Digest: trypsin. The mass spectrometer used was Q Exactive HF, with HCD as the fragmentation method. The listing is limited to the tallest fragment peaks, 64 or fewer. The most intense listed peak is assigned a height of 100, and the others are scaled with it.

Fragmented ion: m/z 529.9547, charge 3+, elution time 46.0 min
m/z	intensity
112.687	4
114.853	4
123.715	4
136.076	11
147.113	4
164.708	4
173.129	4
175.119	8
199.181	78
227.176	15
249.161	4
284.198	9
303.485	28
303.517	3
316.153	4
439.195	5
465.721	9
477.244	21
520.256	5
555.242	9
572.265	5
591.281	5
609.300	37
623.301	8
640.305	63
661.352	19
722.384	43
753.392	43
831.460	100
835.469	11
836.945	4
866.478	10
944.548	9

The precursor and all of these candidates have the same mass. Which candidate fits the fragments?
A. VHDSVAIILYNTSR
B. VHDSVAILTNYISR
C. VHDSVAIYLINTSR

The answer is A, VHDSVAIILYNTSR. Number of matched b and y ions: 9 for A, 7 for B and 6 for C.

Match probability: 0.99
Peaks accounted for:
* 175.119 = y_1
* 477.244 = y_4
* 640.305 = y_5
* 753.392 = y_6
* 866.478 = y_7
* 439.195 = b_4
* 609.300 = b_6
* 722.384 = b_7
* 835.469 = b_8
* 520.256 = b_5-H2O
* 199.181 = int. II-CO
* 227.176 = int. II
* 284.198 = int. VAI
* 136.076 = imm(Y)